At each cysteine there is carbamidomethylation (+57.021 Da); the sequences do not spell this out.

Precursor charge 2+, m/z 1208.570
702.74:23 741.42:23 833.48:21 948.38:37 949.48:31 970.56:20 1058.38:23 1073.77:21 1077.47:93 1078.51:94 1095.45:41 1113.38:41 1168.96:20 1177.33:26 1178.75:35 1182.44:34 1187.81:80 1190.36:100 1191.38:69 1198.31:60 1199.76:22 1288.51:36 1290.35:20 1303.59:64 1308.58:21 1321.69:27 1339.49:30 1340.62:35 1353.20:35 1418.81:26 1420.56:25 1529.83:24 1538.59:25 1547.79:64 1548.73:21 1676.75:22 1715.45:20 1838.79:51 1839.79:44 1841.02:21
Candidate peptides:
- LMGFEYQEDLLEDMEEIIAK (prob. 0.99)
Modifications: none
Cleavages seen: 10 of 19
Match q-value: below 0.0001
Source protein: 3-dehydroquinate synthase (aroB, A0AAC9QQY9)
Residues: 202-221
Protein's organism: Eubacterium limosum
Observed mass: 2415.125 Da
Order taken from the database: L1-G3, F4-E5, M14-K20
Interpreted peaks:
702.74 23 none
741.42 23 b6
833.48 21 y7
948.38 37 y8
949.48 31 none
970.56 20 none
1058.38 23 y17^2
1073.77 21 none
1077.47 93 y9
1078.51 94 none
1095.45 41 b9-H2O
1113.38 41 b9
1168.96 20 none
1177.33 26 none
1178.75 35 none
1182.44 34 none
1187.81 80 none
1190.36 100 y10
1191.38 69 y10 13C
1198.31 60 none
1199.76 22 p-H2O^2
1288.51 36 none
1290.35 20 none
1303.59 64 y11
1308.58 21 none
1321.69 27 b11-H2O
1339.49 30 b11
1340.62 35 none
1353.20 35 none
1418.81 26 y12
1420.56 25 none
1529.83 24 none
1538.59 25 none
1547.79 64 y13
1548.73 21 y13 13C
1676.75 22 none
1715.45 20 none
1838.79 51 y15
1839.79 44 y15 13C
1841.02 21 none

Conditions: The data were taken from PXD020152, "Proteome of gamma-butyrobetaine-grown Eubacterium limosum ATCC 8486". Taxon: Eubacterium limosum. Sample details: strain: ATCC 8486; genome: CP019962.1; material: cells; treatment: gamma-butyrobetaine as growth substrate; dose: 50 mM; medium: defined anaerobic low salt medium. The digestion used trypsin. Data acquired on Orbitrap Fusion. Fragments were measured at unit resolution, so match them within 0.5 m/z.